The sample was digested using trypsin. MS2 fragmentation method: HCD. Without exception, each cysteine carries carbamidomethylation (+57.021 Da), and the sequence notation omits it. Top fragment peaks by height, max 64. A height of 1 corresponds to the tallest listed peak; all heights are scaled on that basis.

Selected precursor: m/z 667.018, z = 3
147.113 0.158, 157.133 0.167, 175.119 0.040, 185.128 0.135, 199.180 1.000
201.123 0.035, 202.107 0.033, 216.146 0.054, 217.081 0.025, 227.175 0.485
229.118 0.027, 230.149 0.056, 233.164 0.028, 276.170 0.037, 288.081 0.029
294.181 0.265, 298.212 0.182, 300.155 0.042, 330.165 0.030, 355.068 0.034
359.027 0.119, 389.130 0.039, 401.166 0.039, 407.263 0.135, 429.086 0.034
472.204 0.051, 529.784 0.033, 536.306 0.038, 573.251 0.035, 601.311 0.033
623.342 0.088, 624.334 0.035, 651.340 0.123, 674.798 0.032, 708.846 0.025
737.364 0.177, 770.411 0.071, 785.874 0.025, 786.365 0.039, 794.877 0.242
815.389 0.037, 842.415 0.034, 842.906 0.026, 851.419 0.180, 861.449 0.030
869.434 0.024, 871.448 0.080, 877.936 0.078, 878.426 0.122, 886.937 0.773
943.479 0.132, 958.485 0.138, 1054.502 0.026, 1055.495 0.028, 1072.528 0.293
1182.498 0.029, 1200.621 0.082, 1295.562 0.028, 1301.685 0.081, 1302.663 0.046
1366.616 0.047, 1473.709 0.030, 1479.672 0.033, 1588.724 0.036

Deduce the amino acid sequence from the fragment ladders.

The precursor appears at m/z 667.018 with charge 3+; its neutral mass is 1998.032 Da.

In the y series, reading runs from the C-terminus and begins at water plus a proton (19.018):
y1 147.113: +128.095 = K
y2 294.181: +147.068 = F
y3 407.263: +113.082 = L/I
y4 536.306: +129.043 = E
y5 623.342: +87.036 = S
y6 770.411: +147.069 = F
y7 871.448: +101.037 = T
y8 958.485: +87.037 = S
y9 1072.528: +114.043 = N
y10 1200.621: +128.093 = K
y? 1473.709: +273.088 = residues not identified by this step
The gap from the last y ion to the whole peptide (MH+) is 525.33, which corresponds to residues not identified by this step

b ions in order from the N-terminus, measured from a proton (1.007):
b2 227.175: +226.168 = possibly L/I + L/I
b3 298.212: +71.037 = A

Joining the ladders at b 298.212 and y 1473.709: 228.13 = possibly D + L/I, or E + V (order not shown)

That gives <gap 226.168>A<gap 228.13><gap 273.088>KNSTFSELFK; these steps do not settle the rest. L = Leu or Ile.

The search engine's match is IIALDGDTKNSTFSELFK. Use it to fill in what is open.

- II: calculated 226.168, observed 226.168
- LD: calculated 228.111, observed 228.13
- GDT: calculated 273.096, observed 273.088
Its calculated mass is 1998.031 Da, and the precursor gives 1998.032.

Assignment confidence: 99%
Annotation: {"147.113": "y1", "157.133": "int(IA-CO)", "185.128": "int(IA)", "199.180": "a2", "201.123": "int(LD-CO)", "217.081": "int(DT)", "227.175": "b2", "229.118": "int(LD)", "230.149": "int(TK)", "276.170": "y2-H2O", "288.081": "int(DGD)", "294.181": "y2", "298.212": "b3", "300.155": "int(ALD)", "330.165": "int(SEL)", "389.130": "int(DGDT)", "401.166": "int(LDGD)", "407.263": "y3", "536.306": "y4", "623.342": "y5", "651.340": "y11²⁺", "708.846": "y12²⁺", "737.364": "y13²⁺", "770.411": "y6", "785.874": "y14-H2O²⁺", "786.365": "y14-NH3²⁺", "794.877": "y14²⁺", "842.415": "y15-H2O²⁺", "842.906": "y15-NH3²⁺", "851.419": "y15²⁺", "871.448": "y7", "877.936": "y16-H2O²⁺", "878.426": "y16-NH3²⁺", "886.937": "y16²⁺", "943.479": "y17²⁺", "958.485": "y8", "1055.495": "y9-NH3", "1072.528": "y9", "1200.621": "y10", "1473.709": "y13"}